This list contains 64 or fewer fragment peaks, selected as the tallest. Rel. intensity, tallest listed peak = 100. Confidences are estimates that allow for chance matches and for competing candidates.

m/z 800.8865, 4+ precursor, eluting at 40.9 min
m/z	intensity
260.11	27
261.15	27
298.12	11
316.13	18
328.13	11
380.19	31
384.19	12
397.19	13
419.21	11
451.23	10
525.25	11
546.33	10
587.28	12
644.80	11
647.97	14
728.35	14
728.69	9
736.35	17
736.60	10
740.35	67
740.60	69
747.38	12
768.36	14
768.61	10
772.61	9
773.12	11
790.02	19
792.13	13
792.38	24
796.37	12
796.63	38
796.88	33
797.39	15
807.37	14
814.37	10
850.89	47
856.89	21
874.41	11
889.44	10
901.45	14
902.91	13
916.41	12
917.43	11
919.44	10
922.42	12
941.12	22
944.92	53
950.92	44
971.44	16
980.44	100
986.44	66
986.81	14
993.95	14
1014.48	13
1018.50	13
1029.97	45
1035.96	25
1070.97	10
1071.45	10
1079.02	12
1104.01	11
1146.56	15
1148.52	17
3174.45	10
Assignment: LEHAEAKQHEDQSMIGHLQEELEEKNK (99%)
Calculated mass: 3199.5204 Da
Explained intensity: 38%
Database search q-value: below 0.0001
Organism: Homo sapiens
Order not fixed by the main ion series: E5-H9, Q12-I15, L22-K25, N26-K27
Fragment assignments: y2 at 261.15, b3 at 380.19, b4 at 451.23, b10^2+ at 587.28, b11^2+ at 644.80, b17^3+ at 647.97, b19^3+ at 728.35, y25^4+ at 740.35, y25^4+ M+1 at 740.60, y26^4+ at 772.61, p-18^4+ at 796.37, p-17^4+ at 796.63, p-17^4+ M+1 at 796.88, b21^3+ at 814.37, b15^2+ at 874.41, b8-18 at 889.44, b16^2+ at 902.91, y23^3+ at 917.43, y24^3+ at 941.12, b17^2+ at 971.44, y25^3+ at 986.81, y17^2+ at 1014.48, y8 at 1018.50, y18^2+ at 1079.02, y9 at 1146.56

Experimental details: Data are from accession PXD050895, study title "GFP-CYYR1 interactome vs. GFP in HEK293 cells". Taxon: Homo sapiens. Sample details: strain: HEK293; material: cell lysate; extract: GFP-Trap affinity pull-down. The digest was prepared with trypsin. Fragmentation by HCD; spectra measured on Q Exactive HF-X.